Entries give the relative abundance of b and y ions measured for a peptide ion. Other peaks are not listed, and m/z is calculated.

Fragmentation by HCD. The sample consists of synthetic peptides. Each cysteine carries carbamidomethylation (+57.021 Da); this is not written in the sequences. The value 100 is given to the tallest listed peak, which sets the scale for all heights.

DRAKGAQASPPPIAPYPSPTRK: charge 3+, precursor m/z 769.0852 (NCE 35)
147.113 (rel. 6) (y1+)
251.161 (rel. 2) (y4++)
272.135 (rel. 2) (b2+)
343.203 (rel. 15) (y6++)
364.196 (rel. 2) (b7++)
424.735 (rel. 6) (y7++)
443.230 (rel. 10) (b9++)
471.267 (rel. 3) (b4+)
473.261 (rel. 7) (y8++)
491.757 (rel. 31) (b10++)
501.314 (rel. 9) (y4+)
508.780 (rel. 7) (y9++)
540.283 (rel. 40) (b11++)
588.346 (rel. 7) (y5+)
588.810 (rel. 20) (b12++)
599.326 (rel. 5) (b6+)
613.848 (rel. 7) (y11++)
645.352 (rel. 8) (b13++)
662.375 (rel. 59) (y12++)
680.870 (rel. 10) (b14++)
685.399 (rel. 74) (y6+)
710.901 (rel. 35) (y13++)
727.385 (rel. 7) (b7+)
729.397 (rel. 3) (b15++)
798.422 (rel. 11) (b8+)
848.462 (rel. 12) (y7+)
885.454 (rel. 48) (b9+)
945.515 (rel. 100) (y8+)
982.506 (rel. 5) (b10+)
1016.552 (rel. 29) (y9+)
1017.560 (rel. 13) (y20++)
1129.636 (rel. 6) (y10+)
1226.689 (rel. 36) (y11+)
1289.696 (rel. 3) (b13+)
1323.742 (rel. 25) (y12+)
1360.733 (rel. 8) (b14+)
1420.795 (rel. 5) (y13+)

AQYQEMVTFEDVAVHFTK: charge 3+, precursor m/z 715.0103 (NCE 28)
147.113 (rel. 7) (y1+)
200.103 (rel. 100) (b2+)
248.160 (rel. 10) (y2+)
363.166 (rel. 13) (b3+)
395.229 (rel. 16) (y3+)
401.235 (rel. 5) (y7++)
458.748 (rel. 2) (y8++)
491.225 (rel. 4) (b4+)
523.269 (rel. 4) (y9++)
532.288 (rel. 35) (y4+)
596.803 (rel. 11) (y10++)
620.267 (rel. 7) (b5+)
631.356 (rel. 15) (y5+)
647.327 (rel. 19) (y11++)
696.862 (rel. 15) (y12++)
702.393 (rel. 30) (y6+)
762.382 (rel. 16) (y13++)
801.462 (rel. 15) (y7+)
826.903 (rel. 33) (y14++)
850.376 (rel. 5) (b7+)
890.932 (rel. 16) (y15++)
916.489 (rel. 27) (y8+)
951.424 (rel. 4) (b8+)
972.464 (rel. 61) (y16++)
1045.531 (rel. 24) (y9+)
1192.600 (rel. 25) (y10+)
1293.647 (rel. 40) (y11+)
1392.716 (rel. 11) (y12+)
1523.756 (rel. 4) (y13+)
1652.799 (rel. 2) (y14+)

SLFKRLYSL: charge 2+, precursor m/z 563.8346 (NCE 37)
132.102 (rel. 14) (y1+)
201.123 (rel. 34) (b2+)
219.134 (rel. 22) (y2+)
316.698 (rel. 4) (b5++)
348.192 (rel. 1) (b3+)
373.240 (rel. 2) (b6++)
382.197 (rel. 1) (y3+)
390.242 (rel. 3) (y6++)
454.771 (rel. 5) (b7++)
463.777 (rel. 18) (y7++)
476.287 (rel. 1) (b4+)
498.287 (rel. 2) (b8++)
520.319 (rel. 5) (y8++)
632.388 (rel. 13) (b5+)
651.382 (rel. 25) (y5+)
745.472 (rel. 5) (b6+)
779.477 (rel. 53) (y6+)
908.535 (rel. 10) (b7+)
926.546 (rel. 100) (y7+)
995.567 (rel. 2) (b8+)
1039.630 (rel. 2) (y8+)

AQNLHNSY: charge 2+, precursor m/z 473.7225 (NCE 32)
182.081 (rel. 55) (y1+)
200.103 (rel. 100) (b2+)
269.113 (rel. 24) (y2+)
282.648 (rel. 1) (b5++)
314.146 (rel. 20) (b3+)
339.670 (rel. 3) (b6++)
383.156 (rel. 9) (y3+)
427.230 (rel. 5) (b4+)
438.204 (rel. 3) (y7++)
520.215 (rel. 97) (y4+)
564.289 (rel. 11) (b5+)
633.299 (rel. 25) (y5+)
678.332 (rel. 16) (b6+)
747.342 (rel. 71) (y6+)
765.364 (rel. 10) (b7+)
875.401 (rel. 4) (y7+)

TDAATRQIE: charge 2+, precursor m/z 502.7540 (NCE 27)
148.060 (rel. 100) (y1+)
217.082 (rel. 62) (b2+)
261.145 (rel. 12) (y2+)
288.119 (rel. 27) (b3+)
359.156 (rel. 9) (b4+)
372.685 (rel. 28) (b7++)
545.304 (rel. 20) (y4+)
646.352 (rel. 55) (y5+)
717.389 (rel. 41) (y6+)
744.363 (rel. 28) (b7+)
788.426 (rel. 89) (y7+)
857.448 (rel. 36) (b8+)
903.453 (rel. 17) (y8+)

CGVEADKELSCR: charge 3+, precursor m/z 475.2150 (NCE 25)
175.119 (rel. 4) (y1+)
211.594 (rel. 1) (y3++)
218.059 (rel. 26) (b2+)
268.136 (rel. 3) (y4++)
317.128 (rel. 31) (b3+)
335.150 (rel. 6) (y2+)
396.705 (rel. 17) (y6++)
422.182 (rel. 50) (y3+)
445.190 (rel. 16) (b8++)
446.170 (rel. 9) (b4+)
454.219 (rel. 12) (y7++)
489.737 (rel. 48) (y8++)
501.732 (rel. 3) (b9++)
517.208 (rel. 3) (b5+)
535.266 (rel. 46) (y4+)
545.248 (rel. 46) (b10++)
554.259 (rel. 100) (y9++)
603.793 (rel. 62) (y10++)
632.304 (rel. 77) (y11++)
664.308 (rel. 38) (y5+)
760.329 (rel. 4) (b7+)
792.403 (rel. 5) (y6+)
889.372 (rel. 6) (b8+)
907.430 (rel. 3) (y7+)
978.467 (rel. 3) (y8+)

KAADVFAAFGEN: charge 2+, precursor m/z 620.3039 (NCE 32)
133.061 (rel. 100) (y1+)
200.139 (rel. 2) (b2+)
262.103 (rel. 10) (y2+)
271.176 (rel. 4) (b3+)
316.674 (rel. 1) (b6++)
319.125 (rel. 15) (y3+)
352.192 (rel. 6) (b7++)
386.203 (rel. 9) (b4+)
387.711 (rel. 5) (b8++)
461.245 (rel. 1) (b9++)
466.193 (rel. 17) (y4+)
485.272 (rel. 15) (b5+)
489.756 (rel. 1) (b10++)
537.230 (rel. 4) (y5+)
608.267 (rel. 2) (y6+)
632.340 (rel. 13) (b6+)
703.377 (rel. 23) (b7+)
755.336 (rel. 2) (y7+)
774.414 (rel. 48) (b8+)
921.483 (rel. 17) (b9+)
978.504 (rel. 13) (b10+)
1107.547 (rel. 12) (b11+)

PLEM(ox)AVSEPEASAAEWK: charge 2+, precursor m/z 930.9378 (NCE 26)
211.144 (rel. 7) (b2+)
333.192 (rel. 21) (y2+)
340.187 (rel. 20) (b3+)
462.235 (rel. 7) (y3+)
487.222 (rel. 22) (b4+)
533.272 (rel. 8) (y4+)
558.259 (rel. 36) (b5+)
604.309 (rel. 7) (y5+)
657.328 (rel. 64) (b6+)
744.360 (rel. 7) (b7+)
873.402 (rel. 35) (b8+)
988.473 (rel. 100) (y9+)
1117.516 (rel. 18) (y10+)
1204.548 (rel. 81) (y11+)
1303.616 (rel. 23) (y12+)
1374.654 (rel. 9) (y13+)
1528.684 (rel. 9) (b15+)

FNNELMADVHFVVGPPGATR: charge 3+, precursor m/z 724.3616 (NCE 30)
175.119 (rel. 12) (y1+)
262.119 (rel. 57) (b2+)
276.167 (rel. 2) (y2+)
299.669 (rel. 8) (y6++)
376.162 (rel. 15) (b3+)
404.225 (rel. 2) (y4+)
501.278 (rel. 12) (y5+)
505.204 (rel. 18) (b4+)
569.312 (rel. 28) (y11++)
586.264 (rel. 2) (b10++)
598.331 (rel. 46) (y6+)
618.288 (rel. 7) (b5+)
618.846 (rel. 13) (y12++)
655.352 (rel. 100) (y7+)
676.359 (rel. 9) (y13++)
711.878 (rel. 23) (y14++)
754.421 (rel. 86) (y8+)
777.398 (rel. 61) (y15++)
833.940 (rel. 55) (y16++)
853.489 (rel. 66) (y9+)
898.462 (rel. 20) (y17++)
955.483 (rel. 33) (y18++)
1000.557 (rel. 71) (y10+)
1012.505 (rel. 10) (y19++)
1137.616 (rel. 28) (y11+)
1236.685 (rel. 9) (y12+)
1351.712 (rel. 7) (y13+)
1422.749 (rel. 3) (y14+)

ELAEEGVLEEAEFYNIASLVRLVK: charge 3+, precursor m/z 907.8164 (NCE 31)
147.113 (rel. 11) (y1+)
243.134 (rel. 60) (b2+)
246.181 (rel. 4) (y2+)
314.171 (rel. 25) (b3+)
359.265 (rel. 5) (y3+)
443.214 (rel. 19) (b4+)
515.366 (rel. 17) (y4+)
556.861 (rel. 4) (y10++)
572.256 (rel. 10) (b5+)
614.435 (rel. 11) (y5+)
629.278 (rel. 6) (b6+)
638.393 (rel. 4) (y11++)
711.927 (rel. 7) (y12++)
727.519 (rel. 8) (y6+)
728.346 (rel. 17) (b7+)
776.448 (rel. 7) (y13++)
811.967 (rel. 19) (y14++)
814.551 (rel. 21) (y7+)
841.430 (rel. 4) (b8+)
876.488 (rel. 27) (y15++)
885.588 (rel. 35) (y8+)
941.009 (rel. 49) (y16++)
997.552 (rel. 100) (y17++)
1047.086 (rel. 14) (y18++)
1075.596 (rel. 77) (y19++)
1112.715 (rel. 18) (y10+)
1140.118 (rel. 48) (y20++)
1204.639 (rel. 29) (y21++)
1240.158 (rel. 38) (y22++)
1275.778 (rel. 16) (y11+)
1422.847 (rel. 14) (y12+)
1551.889 (rel. 8) (y13+)
1622.927 (rel. 7) (y14+)
1751.969 (rel. 4) (y15+)
1881.012 (rel. 2) (y16+)

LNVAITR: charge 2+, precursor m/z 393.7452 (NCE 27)
175.119 (rel. 11) (y1+)
228.134 (rel. 88) (b2+)
230.648 (rel. 1) (y4++)
276.167 (rel. 15) (y2+)
280.182 (rel. 2) (y5++)
327.203 (rel. 9) (b3+)
337.203 (rel. 1) (y6++)
389.251 (rel. 59) (y3+)
398.240 (rel. 2) (b4+)
460.288 (rel. 100) (y4+)
511.324 (rel. 1) (b5+)
559.356 (rel. 95) (y5+)
612.372 (rel. 1) (b6+)
673.399 (rel. 55) (y6+)

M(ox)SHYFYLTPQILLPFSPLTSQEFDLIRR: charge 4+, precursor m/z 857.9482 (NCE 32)
175.119 (rel. 9) (y1+)
279.198 (rel. 1) (y4++)
372.134 (rel. 2) (b3+)
410.245 (rel. 1) (y6++)
444.304 (rel. 1) (y3+)
530.234 (rel. 4) (b8++)
535.197 (rel. 4) (b4+)
557.388 (rel. 9) (y4+)
582.312 (rel. 1) (y9++)
602.656 (rel. 4) (y15+++)
632.836 (rel. 1) (y10++)
640.351 (rel. 1) (y16+++)
642.790 (rel. 8) (b10++)
672.415 (rel. 1) (y5+)
682.265 (rel. 5) (b5+)
699.332 (rel. 8) (b11++)
737.904 (rel. 9) (y12++)
755.874 (rel. 2) (b12++)
781.420 (rel. 8) (y13++)
790.778 (rel. 1) (y20+++)
819.484 (rel. 1) (y6+)
845.329 (rel. 7) (b6+)
854.954 (rel. 5) (y14++)
903.481 (rel. 100) (y15++)
958.413 (rel. 8) (b7+)
960.023 (rel. 19) (y16++)
1016.565 (rel. 14) (y17++)
1059.460 (rel. 21) (b8+)
1073.107 (rel. 7) (y18++)
1137.136 (rel. 1) (y19++)
1185.663 (rel. 3) (y20++)
1284.572 (rel. 6) (b10+)
1397.656 (rel. 1) (b11+)
1510.740 (rel. 1) (b12+)

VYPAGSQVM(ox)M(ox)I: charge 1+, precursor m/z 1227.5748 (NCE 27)
279.137 (rel. 6) (y2+)
426.173 (rel. 19) (y3+)
525.241 (rel. 9) (y4+)
653.300 (rel. 5) (y5+)
703.341 (rel. 9) (b7+)
740.332 (rel. 3) (y6+)
797.353 (rel. 8) (y7+)
802.409 (rel. 22) (b8+)
949.445 (rel. 7) (b9+)
965.443 (rel. 100) (y9+)
1096.480 (rel. 6) (b10+)
1128.506 (rel. 3) (y10+)

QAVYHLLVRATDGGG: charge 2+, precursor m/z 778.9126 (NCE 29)
200.103 (rel. 45) (b2+)
299.171 (rel. 55) (b3+)
305.109 (rel. 16) (y4+)
548.299 (rel. 46) (y11++)
599.294 (rel. 20) (b5+)
629.831 (rel. 38) (y12++)
633.295 (rel. 37) (y7+)
679.365 (rel. 18) (y13++)
684.375 (rel. 25) (b12++)
732.363 (rel. 53) (y8+)
845.448 (rel. 91) (y9+)
958.532 (rel. 100) (y10+)
1095.591 (rel. 89) (y11+)
1258.654 (rel. 54) (y12+)